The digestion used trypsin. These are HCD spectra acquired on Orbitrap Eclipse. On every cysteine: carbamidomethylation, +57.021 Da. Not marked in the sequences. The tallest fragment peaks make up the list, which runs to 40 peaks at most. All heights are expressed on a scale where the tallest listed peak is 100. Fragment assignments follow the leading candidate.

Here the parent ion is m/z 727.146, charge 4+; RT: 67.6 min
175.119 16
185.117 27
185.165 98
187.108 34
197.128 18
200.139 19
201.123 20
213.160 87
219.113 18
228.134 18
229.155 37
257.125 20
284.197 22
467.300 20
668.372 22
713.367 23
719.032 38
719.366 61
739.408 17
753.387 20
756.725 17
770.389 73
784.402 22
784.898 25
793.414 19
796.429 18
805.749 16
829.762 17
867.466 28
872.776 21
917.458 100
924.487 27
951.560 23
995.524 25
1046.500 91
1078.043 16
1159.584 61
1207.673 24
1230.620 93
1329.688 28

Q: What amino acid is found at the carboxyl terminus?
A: Arginine (R).

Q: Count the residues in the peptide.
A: It contains 26 residues.

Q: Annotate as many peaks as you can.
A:
y1	175.119
y6	713.367
y7	770.389
y8	917.458
y9	1046.500
y10	1159.584
y11	1230.620
y12	1329.688
y14(2+)	793.414
y20(3+)	756.725
b2	213.160
b3	284.197
b9	951.560
b11	1207.673
y14-H2O(2+)	784.402
y14-NH3(2+)	784.898
a2	185.165
QV-CO internal	200.139
QV internal	228.134
QQ internal	257.125
PTRELA internal	668.372

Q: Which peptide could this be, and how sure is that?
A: VLAPTRELAQQIQQVAIEFGSNTHVR
Estimated confidence: firm
Runners-up: -

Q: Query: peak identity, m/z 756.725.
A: Identity of m/z 756.725: y20(3+) - the last 20 residues (ELAQQIQQVAIEFGSNTHVR), charge 3+.

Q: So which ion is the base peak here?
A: For m/z 917.458, the assignment is y8: the last 8 residues (FGSNTHVR), charge 1+.

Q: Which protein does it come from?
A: RNA helicase (DmRH5, Q8MZI3), residues 235 to 260.